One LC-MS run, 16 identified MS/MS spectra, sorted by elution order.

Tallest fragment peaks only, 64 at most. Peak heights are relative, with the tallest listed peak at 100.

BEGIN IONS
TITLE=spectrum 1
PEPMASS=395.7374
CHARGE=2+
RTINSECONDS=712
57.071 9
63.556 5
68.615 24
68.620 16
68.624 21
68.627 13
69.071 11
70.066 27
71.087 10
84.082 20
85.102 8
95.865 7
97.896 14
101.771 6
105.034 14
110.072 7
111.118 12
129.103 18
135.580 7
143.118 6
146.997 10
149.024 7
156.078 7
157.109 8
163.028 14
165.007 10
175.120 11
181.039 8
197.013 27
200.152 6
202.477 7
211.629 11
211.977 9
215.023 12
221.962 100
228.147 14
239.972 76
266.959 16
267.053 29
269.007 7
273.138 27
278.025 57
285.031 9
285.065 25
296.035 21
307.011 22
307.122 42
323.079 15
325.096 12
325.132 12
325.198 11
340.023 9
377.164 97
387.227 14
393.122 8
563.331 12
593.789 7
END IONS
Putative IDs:
1. RAPPPPR - 0.90
Theoretical neutral mass: 789.4610 Da
Protein's organism: Arabidopsis thaliana
Ions assigned: 70.066 imm(P), 157.109 y1-18, 175.120 y1, 200.152 a2, 211.629 b4^2, 228.147 b2, 325.198 b3, 387.227 precursor-17^2, 563.331 y5

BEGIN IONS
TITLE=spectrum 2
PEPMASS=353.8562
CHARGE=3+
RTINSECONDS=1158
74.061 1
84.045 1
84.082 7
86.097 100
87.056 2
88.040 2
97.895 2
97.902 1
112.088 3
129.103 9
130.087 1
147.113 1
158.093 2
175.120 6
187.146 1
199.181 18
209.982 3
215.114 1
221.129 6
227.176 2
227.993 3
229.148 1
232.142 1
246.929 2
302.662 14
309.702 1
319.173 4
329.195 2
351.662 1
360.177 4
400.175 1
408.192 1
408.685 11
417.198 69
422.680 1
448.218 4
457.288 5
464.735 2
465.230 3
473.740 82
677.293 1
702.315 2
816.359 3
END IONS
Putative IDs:
1. IINDRESGR - 0.99
Theoretical neutral mass: 1058.5469 Da
Ions assigned: 84.045 imm(E-18), 86.097 imm(L/I), 87.056 imm(N), 88.040 imm(D), 112.088 imm(R-17), 158.093 y1-17, 175.120 y1, 199.181 a2, 215.114 y2-17, 227.176 b2, 232.142 y2, 302.662 y5^2, 319.173 y3, 351.662 y6-17^2, 360.177 y6^2, 408.192 y7-18^2, 408.685 y7-17^2, 417.198 y7^2, 448.218 y4, 464.735 y8-18^2, 465.230 y8-17^2, 473.740 y8^2, 702.315 y6-17, 816.359 y7-17

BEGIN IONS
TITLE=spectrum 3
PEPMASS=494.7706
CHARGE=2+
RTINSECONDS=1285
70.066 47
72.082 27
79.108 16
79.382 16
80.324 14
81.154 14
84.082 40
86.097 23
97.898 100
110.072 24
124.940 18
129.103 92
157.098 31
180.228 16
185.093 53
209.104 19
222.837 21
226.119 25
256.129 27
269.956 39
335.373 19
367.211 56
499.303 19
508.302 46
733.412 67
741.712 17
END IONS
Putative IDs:
1. SPAPQPVHR - 0.90
Theoretical neutral mass: 987.5250 Da
Ions assigned: 70.066 imm(P), 72.082 imm(V), 110.072 imm(H), 157.098 a2, 185.093 b2, 226.119 internal PQ, 256.129 b3, 367.211 y6^2, 508.302 y4, 733.412 y6

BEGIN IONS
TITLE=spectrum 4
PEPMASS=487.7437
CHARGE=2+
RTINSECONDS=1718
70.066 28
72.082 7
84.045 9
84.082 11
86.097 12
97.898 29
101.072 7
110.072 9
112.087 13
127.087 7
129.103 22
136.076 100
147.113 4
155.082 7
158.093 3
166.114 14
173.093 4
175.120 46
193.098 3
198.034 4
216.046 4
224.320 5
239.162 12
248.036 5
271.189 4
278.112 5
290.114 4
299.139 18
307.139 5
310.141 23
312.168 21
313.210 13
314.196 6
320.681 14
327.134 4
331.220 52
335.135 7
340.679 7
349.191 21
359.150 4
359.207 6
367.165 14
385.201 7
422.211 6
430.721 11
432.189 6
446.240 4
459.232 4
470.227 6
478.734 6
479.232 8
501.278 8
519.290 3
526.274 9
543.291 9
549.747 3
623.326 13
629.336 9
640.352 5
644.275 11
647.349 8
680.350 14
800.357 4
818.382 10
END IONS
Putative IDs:
1. GGYGPPDRR - 0.99
Theoretical neutral mass: 973.4730 Da
Ions assigned: 70.066 imm(P), 112.087 imm(R-17), 127.087 internal GP-28, 136.076 imm(Y), 155.082 internal GP, 158.093 y1-17, 175.120 y1, 278.112 b3, 307.139 a4, 310.141 internal PPD, 312.168 y5-17^2, 313.210 y2-18, 314.196 y2-17, 320.681 y5^2, 331.220 y2, 335.135 b4, 340.679 y6-17^2, 349.191 y6^2, 422.211 y7-17^2, 430.721 y7^2, 432.189 b5, 446.240 y3, 459.232 y8^2, 478.734 precursor-18^2, 479.232 precursor-17^2, 526.274 y4-17, 543.291 y4, 623.326 y5-17, 640.352 y5, 644.275 b7, 680.350 y6-17, 800.357 b8

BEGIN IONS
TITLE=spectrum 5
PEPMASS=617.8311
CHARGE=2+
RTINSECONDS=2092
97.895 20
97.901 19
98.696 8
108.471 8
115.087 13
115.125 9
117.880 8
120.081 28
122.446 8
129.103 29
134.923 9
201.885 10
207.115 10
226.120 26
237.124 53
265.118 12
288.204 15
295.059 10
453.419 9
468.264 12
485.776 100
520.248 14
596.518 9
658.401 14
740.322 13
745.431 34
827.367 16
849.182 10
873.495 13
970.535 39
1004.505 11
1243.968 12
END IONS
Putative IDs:
1. TYPQSAGNIRK - 0.90
Theoretical neutral mass: 1233.6466 Da
Ions assigned: 129.103 y1-18, 226.120 internal PQ, 237.124 a2, 265.118 b2, 485.776 y9^2, 658.401 y6, 745.431 y7, 873.495 y8, 970.535 y9

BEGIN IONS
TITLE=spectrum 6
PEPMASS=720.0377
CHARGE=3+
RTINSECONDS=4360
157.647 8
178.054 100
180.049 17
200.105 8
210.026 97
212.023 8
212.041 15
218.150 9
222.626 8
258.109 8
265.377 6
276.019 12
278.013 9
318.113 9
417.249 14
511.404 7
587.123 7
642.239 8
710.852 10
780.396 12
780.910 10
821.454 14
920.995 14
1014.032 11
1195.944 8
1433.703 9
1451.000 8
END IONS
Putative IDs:
1. MGEAQVNRTQQAQSVIAQAK - 0.90
Theoretical neutral mass: 2157.0960 Da
Ions assigned: 218.150 y2, 318.113 b3, 417.249 y4, 821.454 y15^2, 920.995 y17^2, 1014.032 y19^2

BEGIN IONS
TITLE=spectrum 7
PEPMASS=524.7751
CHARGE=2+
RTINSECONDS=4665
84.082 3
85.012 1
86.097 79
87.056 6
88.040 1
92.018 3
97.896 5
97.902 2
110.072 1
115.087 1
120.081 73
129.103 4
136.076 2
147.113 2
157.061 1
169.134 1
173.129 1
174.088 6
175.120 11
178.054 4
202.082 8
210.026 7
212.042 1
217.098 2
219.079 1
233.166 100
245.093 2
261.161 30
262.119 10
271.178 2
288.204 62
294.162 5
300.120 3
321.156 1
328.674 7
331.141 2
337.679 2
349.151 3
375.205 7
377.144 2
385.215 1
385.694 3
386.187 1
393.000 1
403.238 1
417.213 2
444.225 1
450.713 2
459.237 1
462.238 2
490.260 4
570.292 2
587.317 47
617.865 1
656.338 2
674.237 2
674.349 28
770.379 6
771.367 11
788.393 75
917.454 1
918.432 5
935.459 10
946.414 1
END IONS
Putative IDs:
1. LFNSPSDLR - 0.99
Theoretical neutral mass: 1047.5349 Da
Ions assigned: 86.097 imm(L/I), 87.056 imm(N), 88.040 imm(D), 120.081 imm(F), 174.088 internal NS-28, 175.120 y1, 202.082 internal NS, 233.166 a2, 261.161 b2, 262.119 internal FN, 271.178 y2-17, 288.204 y2, 294.162 y5^2, 300.120 internal PSD, 328.674 y6-18^2, 331.141 internal FNS-18, 337.679 y6^2, 349.151 internal FNS, 375.205 b3, 385.694 y7-18^2, 386.187 y7-17^2, 444.225 b4-18, 462.238 b4, 490.260 y4, 570.292 y5-17, 587.317 y5, 656.338 y6-18, 674.349 y6, 770.379 y7-18, 771.367 y7-17, 788.393 y7, 917.454 y8-18, 918.432 y8-17, 935.459 y8

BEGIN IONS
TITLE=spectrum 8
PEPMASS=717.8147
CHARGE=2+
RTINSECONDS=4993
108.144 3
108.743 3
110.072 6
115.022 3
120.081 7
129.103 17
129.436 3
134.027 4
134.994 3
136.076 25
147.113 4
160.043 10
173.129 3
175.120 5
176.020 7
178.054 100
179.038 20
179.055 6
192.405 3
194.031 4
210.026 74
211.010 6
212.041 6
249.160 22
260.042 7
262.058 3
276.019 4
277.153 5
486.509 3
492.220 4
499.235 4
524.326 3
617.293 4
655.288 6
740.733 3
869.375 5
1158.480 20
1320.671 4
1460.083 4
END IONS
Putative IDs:
1. YISSDVDYGEMR - 0.90
Theoretical neutral mass: 1433.6133 Da
Ions assigned: 136.076 imm(Y), 175.120 y1, 249.160 a2, 277.153 b2, 492.220 y4, 655.288 y5, 869.375 y7, 1158.480 y10

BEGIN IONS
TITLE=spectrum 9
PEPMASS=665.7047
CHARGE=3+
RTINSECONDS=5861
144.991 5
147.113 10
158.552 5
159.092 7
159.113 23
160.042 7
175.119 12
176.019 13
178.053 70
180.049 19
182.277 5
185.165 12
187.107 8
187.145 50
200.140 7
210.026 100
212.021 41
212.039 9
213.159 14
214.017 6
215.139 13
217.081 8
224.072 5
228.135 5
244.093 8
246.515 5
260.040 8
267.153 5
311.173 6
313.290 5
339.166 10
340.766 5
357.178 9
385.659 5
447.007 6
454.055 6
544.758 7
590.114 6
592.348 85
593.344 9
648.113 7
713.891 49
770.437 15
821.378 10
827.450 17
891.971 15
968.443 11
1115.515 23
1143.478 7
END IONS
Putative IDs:
1. VLENLGADPSNIRTQVIR - 0.90
Theoretical neutral mass: 1994.0909 Da
Ions assigned: 175.119 y1, 185.165 a2, 213.159 b2, 244.093 internal GAD, 339.166 internal LEN-18, 357.178 internal LEN, 592.348 y10^2, 713.891 y13^2, 770.437 y14^2, 827.450 y15^2, 891.971 y16^2

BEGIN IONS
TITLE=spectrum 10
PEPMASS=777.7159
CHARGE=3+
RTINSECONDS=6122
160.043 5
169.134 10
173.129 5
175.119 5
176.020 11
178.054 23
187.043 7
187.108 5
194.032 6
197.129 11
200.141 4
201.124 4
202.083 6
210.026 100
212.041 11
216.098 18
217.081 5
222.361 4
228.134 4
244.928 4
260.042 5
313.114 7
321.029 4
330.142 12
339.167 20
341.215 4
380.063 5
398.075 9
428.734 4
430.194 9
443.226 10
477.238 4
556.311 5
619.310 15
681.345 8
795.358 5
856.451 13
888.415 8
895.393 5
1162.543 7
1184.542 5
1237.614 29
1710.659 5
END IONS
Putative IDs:
1. SQNLLSSSGGYPAGSLMSHAGGPR - 0.90
Theoretical neutral mass: 2330.1073 Da
Ions assigned: 175.119 y1, 202.083 internal SGG, 216.098 b2, 313.114 b3-17, 330.142 b3, 443.226 b4, 556.311 b5, 619.310 y13^2, 681.345 y7, 795.358 y8-17, 888.415 y19^2, 1237.614 y13

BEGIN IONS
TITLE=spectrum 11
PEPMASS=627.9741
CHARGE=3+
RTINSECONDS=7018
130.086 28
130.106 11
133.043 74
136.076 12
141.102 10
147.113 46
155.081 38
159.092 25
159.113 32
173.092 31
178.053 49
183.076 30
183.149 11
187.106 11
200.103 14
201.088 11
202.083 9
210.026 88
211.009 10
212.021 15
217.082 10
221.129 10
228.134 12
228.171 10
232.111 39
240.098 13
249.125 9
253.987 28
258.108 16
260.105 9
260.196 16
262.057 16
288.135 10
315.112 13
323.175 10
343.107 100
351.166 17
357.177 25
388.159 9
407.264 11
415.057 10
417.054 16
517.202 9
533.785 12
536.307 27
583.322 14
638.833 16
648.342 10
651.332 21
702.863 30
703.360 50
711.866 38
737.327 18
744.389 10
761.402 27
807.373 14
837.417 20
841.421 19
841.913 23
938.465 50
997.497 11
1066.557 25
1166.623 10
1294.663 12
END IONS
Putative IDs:
1. EAC(cam)VQEVKTWDEFIK - 0.99
Theoretical neutral mass: 1880.8979 Da
Ions assigned: 130.086 y1-17, 133.043 imm(C(cam)), 147.113 y1, 159.092 imm(W), 173.092 a2, 183.076 b2-18, 201.088 b2, 228.134 internal VQ, 228.171 internal VK, 232.111 internal C(cam)V-28, 240.098 internal QE-18, 258.108 internal QE, 260.105 internal C(cam)V, 260.196 y2, 288.135 internal TW, 343.107 b3-18, 357.177 internal VQE, 407.264 y3, 533.785 y8^2, 536.307 y4, 583.322 y9^2, 638.833 y10-18^2, 651.332 y5, 702.863 y11-18^2, 703.360 y11-17^2, 711.866 y11^2, 761.402 y12^2, 837.417 y6, 841.421 y13^2, 938.465 y7, 1066.557 y8, 1294.663 y10

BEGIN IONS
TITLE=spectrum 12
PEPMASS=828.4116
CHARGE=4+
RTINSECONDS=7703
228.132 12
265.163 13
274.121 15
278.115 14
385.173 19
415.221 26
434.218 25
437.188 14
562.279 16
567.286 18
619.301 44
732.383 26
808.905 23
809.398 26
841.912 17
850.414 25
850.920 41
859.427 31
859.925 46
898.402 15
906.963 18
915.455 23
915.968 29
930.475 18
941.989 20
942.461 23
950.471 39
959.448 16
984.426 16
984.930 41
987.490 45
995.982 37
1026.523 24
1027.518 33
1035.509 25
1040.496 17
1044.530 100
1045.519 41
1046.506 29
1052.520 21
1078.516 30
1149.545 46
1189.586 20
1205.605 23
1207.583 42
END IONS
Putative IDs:
1. QVEKEFRESAPSLDTIC(cam)LYGGTPIGQQMR - 0.99
Theoretical neutral mass: 3309.6122 Da
Ions assigned: 228.132 b2, 274.121 internal IC(cam), 278.115 internal YGG, 385.173 internal ESAP, 415.221 y7^2, 434.218 y3, 437.188 internal C(cam)LY, 562.279 y4, 567.286 b9^2, 619.301 y5, 732.383 y6, 808.905 b14^2, 850.414 b15-18^2, 850.920 b15-17^2, 859.427 b15^2, 859.925 b15^2 isotope, 906.963 b16-18^2, 915.968 b16^2, 930.475 y8, 987.490 y9, 995.982 b17^2, 1026.523 y10-18, 1027.518 y10-17, 1044.530 y10, 1045.519 y19-17^2, 1046.506 b8, 1052.520 b18^2, 1189.586 y11-18, 1207.583 y11

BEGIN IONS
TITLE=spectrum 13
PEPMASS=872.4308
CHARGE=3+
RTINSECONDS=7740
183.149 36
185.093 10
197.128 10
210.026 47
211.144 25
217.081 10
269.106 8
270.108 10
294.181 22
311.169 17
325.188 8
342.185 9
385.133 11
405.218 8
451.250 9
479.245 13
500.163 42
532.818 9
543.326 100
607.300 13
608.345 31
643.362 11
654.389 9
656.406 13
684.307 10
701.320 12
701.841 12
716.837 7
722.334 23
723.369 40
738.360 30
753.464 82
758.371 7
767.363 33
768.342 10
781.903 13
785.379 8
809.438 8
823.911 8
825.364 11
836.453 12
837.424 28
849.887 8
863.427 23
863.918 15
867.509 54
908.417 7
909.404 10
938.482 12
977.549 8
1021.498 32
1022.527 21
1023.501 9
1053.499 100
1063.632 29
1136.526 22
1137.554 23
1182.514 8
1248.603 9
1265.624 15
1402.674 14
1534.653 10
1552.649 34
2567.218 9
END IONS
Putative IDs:
1. DGRFYVVTDPGDDDPVNPIPGTLR - 0.90
Theoretical neutral mass: 2614.2663 Da
Ions assigned: 270.108 internal DPG, 325.188 internal NPI, 500.163 internal PGDDD, 543.326 y5, 656.406 y6, 738.360 b6, 753.464 y7, 781.903 y15^2, 809.438 a7, 825.364 b15^2, 837.424 b7, 867.509 y8, 938.482 b8, 1053.499 b9, 1063.632 y10, 1534.653 b14-18, 1552.649 b14

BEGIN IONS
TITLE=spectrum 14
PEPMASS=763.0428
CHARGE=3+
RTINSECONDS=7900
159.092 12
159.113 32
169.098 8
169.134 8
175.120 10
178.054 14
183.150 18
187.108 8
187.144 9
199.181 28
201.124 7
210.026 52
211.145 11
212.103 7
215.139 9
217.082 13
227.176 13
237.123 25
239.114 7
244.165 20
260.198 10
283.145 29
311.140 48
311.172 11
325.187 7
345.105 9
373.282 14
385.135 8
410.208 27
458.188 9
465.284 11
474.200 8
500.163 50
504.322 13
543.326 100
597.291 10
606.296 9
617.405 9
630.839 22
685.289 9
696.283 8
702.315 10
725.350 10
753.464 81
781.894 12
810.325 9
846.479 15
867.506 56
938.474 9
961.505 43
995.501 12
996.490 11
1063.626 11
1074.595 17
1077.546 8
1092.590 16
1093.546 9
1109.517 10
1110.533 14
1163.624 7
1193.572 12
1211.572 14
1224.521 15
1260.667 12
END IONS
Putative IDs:
1. FYVVTDPGDDDPVNPIPGTLR - 0.90
Theoretical neutral mass: 2286.1168 Da
Ions assigned: 175.120 y1, 283.145 a2, 311.140 b2, 311.172 internal PVN, 325.187 internal NPI, 385.135 internal DPGD, 410.208 b3, 500.163 internal PGDDD, 543.326 y5, 725.350 b6, 753.464 y7, 781.894 y15^2, 867.506 y8, 1063.626 y10

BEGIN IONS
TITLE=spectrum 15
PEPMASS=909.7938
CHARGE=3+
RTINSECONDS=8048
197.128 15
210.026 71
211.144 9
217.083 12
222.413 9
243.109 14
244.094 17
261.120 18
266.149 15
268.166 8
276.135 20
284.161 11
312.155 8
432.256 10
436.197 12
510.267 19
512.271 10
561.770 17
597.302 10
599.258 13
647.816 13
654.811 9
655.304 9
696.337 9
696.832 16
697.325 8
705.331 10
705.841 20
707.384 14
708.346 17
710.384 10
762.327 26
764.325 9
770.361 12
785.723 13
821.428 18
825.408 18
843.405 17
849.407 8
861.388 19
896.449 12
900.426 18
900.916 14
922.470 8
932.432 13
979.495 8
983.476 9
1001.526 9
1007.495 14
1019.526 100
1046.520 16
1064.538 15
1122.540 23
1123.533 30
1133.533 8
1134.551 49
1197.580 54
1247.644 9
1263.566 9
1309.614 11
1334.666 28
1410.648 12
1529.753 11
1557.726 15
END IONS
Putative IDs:
1. APGASNVLDASVDPVSIDPSQFQGSLR - 0.98
Theoretical neutral mass: 2726.3511 Da
Ions assigned: 266.149 internal PVS-18, 284.161 internal PVS, 312.155 internal VDP, 432.256 y4, 510.267 y9^2, 512.271 internal PVSID, 597.302 b7, 707.384 y6, 710.384 b8, 825.408 b9, 896.449 b10, 922.470 y8, 983.476 b11, 1001.526 y9-18, 1019.526 y9, 1064.538 b12-18, 1134.551 y10, 1197.580 b13, 1247.644 y11, 1334.666 y12

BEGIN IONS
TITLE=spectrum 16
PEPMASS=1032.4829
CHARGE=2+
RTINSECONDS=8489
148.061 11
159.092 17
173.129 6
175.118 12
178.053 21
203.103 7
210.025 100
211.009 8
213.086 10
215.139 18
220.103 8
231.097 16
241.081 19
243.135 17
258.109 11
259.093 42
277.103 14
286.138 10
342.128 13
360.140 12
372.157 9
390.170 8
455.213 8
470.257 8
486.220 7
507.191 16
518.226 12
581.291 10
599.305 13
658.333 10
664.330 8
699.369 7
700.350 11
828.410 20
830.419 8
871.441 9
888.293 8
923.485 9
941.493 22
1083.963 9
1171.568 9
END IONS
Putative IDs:
1. EIAEGVTQIVQM(ox)LETEEE - 0.90
Theoretical neutral mass: 2062.9616 Da
Ions assigned: 148.061 y1, 215.139 a2, 243.135 b2, 258.109 internal AEG, 259.093 y2-18, 277.103 y2, 286.138 internal EGV, 342.128 internal ETE-18, 360.140 internal ETE, 372.157 internal M(ox)LE-18, 390.170 internal M(ox)LE, 507.191 y4, 518.226 internal QM(ox)LE, 581.291 b6-18, 599.305 b6, 700.350 b7, 828.410 b8, 923.485 b9-18, 941.493 b9

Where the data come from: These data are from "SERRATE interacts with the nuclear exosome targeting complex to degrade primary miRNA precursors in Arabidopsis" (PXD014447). organism=Arabidopsis thaliana. Co-immunoprecipitation with tagged NEXT complex subunits (ZCCHC8A, ZCCHC8B, RBM7) and SERRATE from Arabidopsis flowers was used to identify interaction partners, compared with control IPs in wild-type Col-0. The study tests whether SERRATE recruits the nuclear exosome targeting complex to degrade primary miRNA precursors. Digestion was done with trypsin. The mass spectrometer used for acquisition was Q Exactive.